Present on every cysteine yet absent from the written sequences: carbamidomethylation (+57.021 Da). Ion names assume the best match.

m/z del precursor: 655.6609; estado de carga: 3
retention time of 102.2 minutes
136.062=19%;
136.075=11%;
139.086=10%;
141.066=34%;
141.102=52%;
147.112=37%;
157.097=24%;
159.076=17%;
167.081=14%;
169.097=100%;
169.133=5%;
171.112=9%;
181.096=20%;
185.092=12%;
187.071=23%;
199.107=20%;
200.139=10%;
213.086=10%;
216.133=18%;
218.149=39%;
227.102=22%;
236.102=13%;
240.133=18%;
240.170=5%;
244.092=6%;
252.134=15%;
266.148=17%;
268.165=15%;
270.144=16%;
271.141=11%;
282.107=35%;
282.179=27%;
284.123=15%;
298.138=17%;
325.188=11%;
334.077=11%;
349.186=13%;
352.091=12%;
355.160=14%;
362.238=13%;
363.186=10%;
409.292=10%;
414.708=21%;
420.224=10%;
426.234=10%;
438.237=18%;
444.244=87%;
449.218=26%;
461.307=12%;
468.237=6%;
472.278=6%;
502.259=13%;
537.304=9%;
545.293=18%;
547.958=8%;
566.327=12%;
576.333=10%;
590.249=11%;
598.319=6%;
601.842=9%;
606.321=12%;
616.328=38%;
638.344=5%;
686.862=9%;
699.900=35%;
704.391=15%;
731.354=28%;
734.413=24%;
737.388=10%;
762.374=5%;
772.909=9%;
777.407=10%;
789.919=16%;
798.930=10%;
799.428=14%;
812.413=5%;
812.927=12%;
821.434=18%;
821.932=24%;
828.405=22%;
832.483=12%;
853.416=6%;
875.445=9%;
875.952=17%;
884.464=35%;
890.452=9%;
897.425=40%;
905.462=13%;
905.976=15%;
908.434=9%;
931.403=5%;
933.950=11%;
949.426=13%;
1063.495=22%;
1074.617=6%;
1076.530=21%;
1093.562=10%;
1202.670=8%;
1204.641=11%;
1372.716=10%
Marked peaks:
- 139.086: b2-H2O
- 147.112: y1
- 157.097: b2
- 271.141: b3
- 362.238: y3
- 461.307: y4
- 576.333: y5
- 601.842: y10 2+
- 699.900: y12 2+
- 704.391: y6
- 734.413: y13-H3PO4 2+
- 798.930: y14-H3PO4 2+
- 799.428: y14-H3PO4 2+ 13C
- 832.483: y7
- 884.464: y16-H3PO4 2+
- 1074.617: y9
- 1202.670: y10
Interpretation: VGNES(+79.97)PVQELKQDVSKK (0.99)
Mods: phosphorylation on S5 | Molecular formula: C80H138N23O32P | Calculated monoisotopic mass: 1963.9616 Da | Intensity explained: 17% | Bonds covered: 11 of 16 | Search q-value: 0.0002 | Protein: WD repeat-containing protein 44 (WDR44, H9ZAC9) | Neutral mass: 1963.961 Da

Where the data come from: Species listed for the study: Macaca mulatta and Rattus norvegicus. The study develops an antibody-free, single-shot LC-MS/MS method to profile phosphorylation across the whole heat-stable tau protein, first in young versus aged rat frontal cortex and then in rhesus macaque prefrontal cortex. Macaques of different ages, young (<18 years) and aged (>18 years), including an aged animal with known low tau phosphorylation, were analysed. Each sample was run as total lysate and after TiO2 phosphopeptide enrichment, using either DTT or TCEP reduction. The sample was digested using trypsin. Analysis was carried out on Q Exactive.